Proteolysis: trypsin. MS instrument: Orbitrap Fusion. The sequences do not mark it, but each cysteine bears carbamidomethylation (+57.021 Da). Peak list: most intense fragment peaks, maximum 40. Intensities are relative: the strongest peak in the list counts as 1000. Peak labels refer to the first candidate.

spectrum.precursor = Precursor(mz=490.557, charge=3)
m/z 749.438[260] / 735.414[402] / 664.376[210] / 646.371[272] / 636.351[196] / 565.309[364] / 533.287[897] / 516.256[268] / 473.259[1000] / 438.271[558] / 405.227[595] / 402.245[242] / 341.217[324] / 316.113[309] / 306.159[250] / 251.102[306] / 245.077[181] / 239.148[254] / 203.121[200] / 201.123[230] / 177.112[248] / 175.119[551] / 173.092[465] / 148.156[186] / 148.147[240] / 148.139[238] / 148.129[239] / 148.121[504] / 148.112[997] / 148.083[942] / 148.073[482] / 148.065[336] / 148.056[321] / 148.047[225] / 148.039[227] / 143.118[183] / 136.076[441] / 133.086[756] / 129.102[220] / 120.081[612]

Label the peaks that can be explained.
{"175.119": "y1 +R", "306.159": "y2 +M", "405.227": "y3 +V", "533.287": "y4 +Q", "646.371": "y5 +L", "316.113": "b3 +AED", "516.256": "y4-NH3", "173.092": "a2", "341.217": "int(LQV)", "136.076": "immonium Y"}

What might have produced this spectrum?
AEDYDETLQVMR (99%)

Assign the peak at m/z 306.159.
That's y2 at m/z 306.159, in other words the last 2 residues (MR), charge 1+.

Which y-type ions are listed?
y1, y2, y3, y4 and y5.

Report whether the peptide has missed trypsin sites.
There are none.